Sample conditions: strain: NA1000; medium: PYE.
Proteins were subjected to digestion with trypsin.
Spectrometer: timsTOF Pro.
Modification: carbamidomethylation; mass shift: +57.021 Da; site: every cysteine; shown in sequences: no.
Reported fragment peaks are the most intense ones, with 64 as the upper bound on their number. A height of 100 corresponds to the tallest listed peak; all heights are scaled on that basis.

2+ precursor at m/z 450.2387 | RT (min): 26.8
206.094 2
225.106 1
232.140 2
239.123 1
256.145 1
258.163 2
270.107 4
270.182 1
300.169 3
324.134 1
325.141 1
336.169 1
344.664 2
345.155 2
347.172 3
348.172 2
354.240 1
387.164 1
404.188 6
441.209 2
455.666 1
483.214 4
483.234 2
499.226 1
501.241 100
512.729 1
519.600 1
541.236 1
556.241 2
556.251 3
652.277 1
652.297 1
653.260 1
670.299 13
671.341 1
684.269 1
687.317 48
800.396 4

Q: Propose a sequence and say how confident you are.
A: VLWPGDGR, very strong

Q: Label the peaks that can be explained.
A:
- y2, 232.14
- int PGD, 270.11
- int LW, 300.17
- y3, 347.17
- y4-NH3, 387.16
- y4, 404.19
- y5-H2O, 483.23
- y5, 501.24
- y6-NH3, 670.30
- y6, 687.32
- y7, 800.40